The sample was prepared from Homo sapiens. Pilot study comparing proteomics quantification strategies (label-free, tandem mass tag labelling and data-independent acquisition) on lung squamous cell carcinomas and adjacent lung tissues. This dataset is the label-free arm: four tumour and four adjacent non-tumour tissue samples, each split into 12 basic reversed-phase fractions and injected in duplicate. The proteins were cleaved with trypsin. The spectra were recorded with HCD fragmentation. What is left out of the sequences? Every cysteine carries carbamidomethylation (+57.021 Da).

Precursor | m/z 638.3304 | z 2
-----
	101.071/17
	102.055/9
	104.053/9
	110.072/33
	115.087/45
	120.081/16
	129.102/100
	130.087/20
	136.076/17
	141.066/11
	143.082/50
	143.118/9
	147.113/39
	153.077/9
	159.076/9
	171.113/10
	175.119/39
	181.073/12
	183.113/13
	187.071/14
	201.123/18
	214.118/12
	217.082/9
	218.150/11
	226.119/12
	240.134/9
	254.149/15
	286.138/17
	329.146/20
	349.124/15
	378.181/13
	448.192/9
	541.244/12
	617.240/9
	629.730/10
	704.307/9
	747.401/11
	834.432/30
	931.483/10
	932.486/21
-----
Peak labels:
| m/z | ion |
|---|---|
| 147.113 | y1 +K |
| 218.150 | y2 +A |
| 747.401 | y7 |
| 834.432 | y8 +S |
| 143.082 | b1 +(carb)-V |
| 214.118 | b2 +A |
| 329.146 | b3 +D |
| 129.102 | y1-H2O |
| 130.087 | y1-NH3 |
| 201.123 | y2-NH3 |
| 115.087 | a1 |
| 101.071 | imm(Q) |
Interpretation: (carb)-VADISGDTQKAK
P(correct): 99%
Error: -0.3 ppm; Intensity explained: 49%; From protein: Staphylococcal nuclease domain-containing protein 1 (SND1, Q7KZF4); Residues: 504-515; Protein's organism: Homo sapiens; Order not fixed by the main ion series: G6-K10